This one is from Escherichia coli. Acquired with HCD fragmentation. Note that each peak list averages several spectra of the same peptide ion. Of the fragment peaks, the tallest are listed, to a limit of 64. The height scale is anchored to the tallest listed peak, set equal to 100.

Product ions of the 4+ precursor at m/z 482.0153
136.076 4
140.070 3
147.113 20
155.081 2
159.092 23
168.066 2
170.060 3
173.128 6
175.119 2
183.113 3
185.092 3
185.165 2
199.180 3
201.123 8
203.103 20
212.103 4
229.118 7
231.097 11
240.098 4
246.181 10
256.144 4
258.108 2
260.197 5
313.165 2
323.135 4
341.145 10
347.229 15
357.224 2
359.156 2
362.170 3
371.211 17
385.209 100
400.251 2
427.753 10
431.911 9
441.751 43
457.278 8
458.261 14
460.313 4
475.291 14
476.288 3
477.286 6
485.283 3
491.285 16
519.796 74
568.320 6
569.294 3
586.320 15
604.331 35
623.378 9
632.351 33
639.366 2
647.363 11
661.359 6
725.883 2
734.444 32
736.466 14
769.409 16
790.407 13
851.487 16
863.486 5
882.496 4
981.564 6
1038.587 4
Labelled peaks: 147.113 y1, 246.181 y2, 347.229 y3, 475.291 y4, 604.331 y5, 790.407 y6, 357.224 b3, 485.283 b5, 632.351 b6, 769.409 b7, 385.209 b7^2+, 882.496 b8, 441.751 b8^2+, 981.564 b9, 491.285 b9^2+, 1038.587 b10, 519.796 b10^2+, 568.320 b11^2+, 661.359 b12^2+, 725.883 b13^2+, 457.278 y4-H2O, 458.261 y4-NH3, 586.320 y5-H2O, 155.081 int. GP, 173.128 int. TV-CO, 183.113 int. TV-H2O, 201.123 int. TV, 240.098 int. EQ-H2O, 258.108 int. EQ, 341.145 int. EQT-H2O, 359.156 int. EQT, 159.092 Imm-W, 476.288 y4 13C
Sequences that fit:
1) RTVAGFHLVGPWEQTVK - very strong
Theoretical neutral mass: 1924.0319 Da
Share of listed intensity explained: 70%
From protein: DNA gyrase inhibitor (sbmC, P33012)
Residues: 11-27
Taxon: Escherichia coli